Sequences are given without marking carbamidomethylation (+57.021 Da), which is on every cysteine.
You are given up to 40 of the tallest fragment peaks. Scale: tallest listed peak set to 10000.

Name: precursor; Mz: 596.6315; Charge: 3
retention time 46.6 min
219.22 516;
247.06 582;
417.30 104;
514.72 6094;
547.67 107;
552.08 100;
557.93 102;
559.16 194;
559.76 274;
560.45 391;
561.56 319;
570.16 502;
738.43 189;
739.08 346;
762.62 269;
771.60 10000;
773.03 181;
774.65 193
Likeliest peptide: FVPSKDNPEEEVLER
Estimated probability: 90%
Intensity explained: 85%
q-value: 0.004
Organism: Gallus gallus
Stretches of unproven order: F1-V2, P3-R15
Fragment annotation: 771.60 y13²⁺ | 514.72 y13³⁺ | 247.06 b2 | 762.62 y13-H2O²⁺ | 219.22 a2

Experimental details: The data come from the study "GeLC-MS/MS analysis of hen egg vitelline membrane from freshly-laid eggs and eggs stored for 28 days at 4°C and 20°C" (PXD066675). The sample was prepared from Gallus gallus. Experimental condition: strain: Lohmann Tradition laying hens; material: egg vitelline membrane; time: 28 days storage; treatment: storage at 20 °C. The digestion used trypsin. The peptides were measured on LTQ Orbitrap Velos. Expect fragment mass errors of up to 0.5 m/z.